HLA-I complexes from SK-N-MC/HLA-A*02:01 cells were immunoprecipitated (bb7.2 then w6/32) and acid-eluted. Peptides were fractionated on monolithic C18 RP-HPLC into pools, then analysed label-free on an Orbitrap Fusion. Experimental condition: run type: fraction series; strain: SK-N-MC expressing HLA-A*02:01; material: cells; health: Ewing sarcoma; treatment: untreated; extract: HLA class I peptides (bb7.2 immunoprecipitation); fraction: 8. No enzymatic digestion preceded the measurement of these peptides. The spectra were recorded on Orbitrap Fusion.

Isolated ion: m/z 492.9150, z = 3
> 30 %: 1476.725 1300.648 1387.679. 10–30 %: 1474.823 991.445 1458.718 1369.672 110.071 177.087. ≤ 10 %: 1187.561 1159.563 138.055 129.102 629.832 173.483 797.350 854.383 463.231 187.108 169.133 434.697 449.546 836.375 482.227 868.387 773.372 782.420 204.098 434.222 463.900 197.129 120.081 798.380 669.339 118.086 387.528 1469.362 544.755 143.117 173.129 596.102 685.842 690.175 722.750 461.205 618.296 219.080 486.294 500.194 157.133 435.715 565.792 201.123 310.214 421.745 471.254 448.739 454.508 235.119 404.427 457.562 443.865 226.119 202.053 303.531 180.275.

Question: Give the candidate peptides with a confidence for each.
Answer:
* AM[Oxidation]SGHGPSIHPVLSA 0.99

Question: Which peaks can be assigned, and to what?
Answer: y2 (177.09), y5 (486.29), y13++ (629.83), b2 (219.08), b5 (500.19), b9 (854.38), b10 (991.45), b11++ (544.76), b12 (1187.56), b13 (1300.65), b14 (1387.68), b9-H2O (836.38), b14-H2O (1369.67), a12 (1159.56), p (1476.73), internal PVL (310.21), Imm-H (110.07)

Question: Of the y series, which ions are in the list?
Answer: y2, y5 and y13.